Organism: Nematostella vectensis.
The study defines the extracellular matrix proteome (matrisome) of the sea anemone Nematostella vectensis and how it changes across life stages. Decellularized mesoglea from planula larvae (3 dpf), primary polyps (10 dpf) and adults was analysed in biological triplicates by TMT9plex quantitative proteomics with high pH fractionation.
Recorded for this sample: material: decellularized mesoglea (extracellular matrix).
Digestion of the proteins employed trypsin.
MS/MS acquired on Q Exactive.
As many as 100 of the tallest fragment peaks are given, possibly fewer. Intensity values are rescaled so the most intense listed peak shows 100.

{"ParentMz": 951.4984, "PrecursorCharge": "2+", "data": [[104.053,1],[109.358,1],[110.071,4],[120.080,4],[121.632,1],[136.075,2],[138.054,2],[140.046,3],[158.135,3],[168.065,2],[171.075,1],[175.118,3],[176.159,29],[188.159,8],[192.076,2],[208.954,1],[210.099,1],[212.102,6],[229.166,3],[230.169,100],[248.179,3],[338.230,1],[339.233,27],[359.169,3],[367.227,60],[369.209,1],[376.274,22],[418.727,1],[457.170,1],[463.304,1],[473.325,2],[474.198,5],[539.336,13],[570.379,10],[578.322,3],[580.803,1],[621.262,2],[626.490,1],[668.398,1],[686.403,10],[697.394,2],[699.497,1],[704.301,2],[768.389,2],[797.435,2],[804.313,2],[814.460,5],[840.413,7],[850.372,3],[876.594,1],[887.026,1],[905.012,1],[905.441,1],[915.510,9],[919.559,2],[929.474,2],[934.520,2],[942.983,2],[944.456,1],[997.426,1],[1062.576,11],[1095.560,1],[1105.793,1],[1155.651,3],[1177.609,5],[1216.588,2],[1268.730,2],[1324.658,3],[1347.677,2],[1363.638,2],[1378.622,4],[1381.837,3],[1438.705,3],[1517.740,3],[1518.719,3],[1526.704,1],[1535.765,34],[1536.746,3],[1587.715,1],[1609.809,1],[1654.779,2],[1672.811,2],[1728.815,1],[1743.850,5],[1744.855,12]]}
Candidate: [TMT6plex]-HPNFDFTQFYK[TMT6plex] (confidence 99%)
Modified residues: a TMT 6/10/11-plex tag on the N-terminus and a TMT 6/10/11-plex tag on K11 | Theoretical neutral mass: 1900.9878 Da | Error: -2.9 ppm | Explained intensity: 69% | Bonds covered: 10 of 10 | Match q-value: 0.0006 | Protein match: Alanine--glyoxylate aminotransferase (NEMVEDRAFT_v1g170730, A7SHM7) | Position in protein: 357-367 | Organism: Nematostella vectensis | Neutral mass: 1900.982 Da
Identified fragments: 376.274: y1 | 539.336: y2 | 686.403: y3 | 814.460: y4 | 915.510: y5 | 1062.576: y6 | 1177.609: y7 | 1324.658: y8 | 1438.705: y9 | 1535.765: y10 | 768.389: y10^2+ | 367.227: b1 | 578.322: b3 | 840.413: b5 | 1216.588: b8 | 1526.704: b10 | 797.435: y4-17 | 1517.740: y10-18 | 339.233: a1 | 942.983: precursor-17^2+ | 212.102: int. PN | 359.169: int. PNF | 474.198: int. PNFD | 621.262: int. PNFDF | 110.071: immonium H | 120.080: immonium F | 136.075: immonium Y | 230.169: intact tag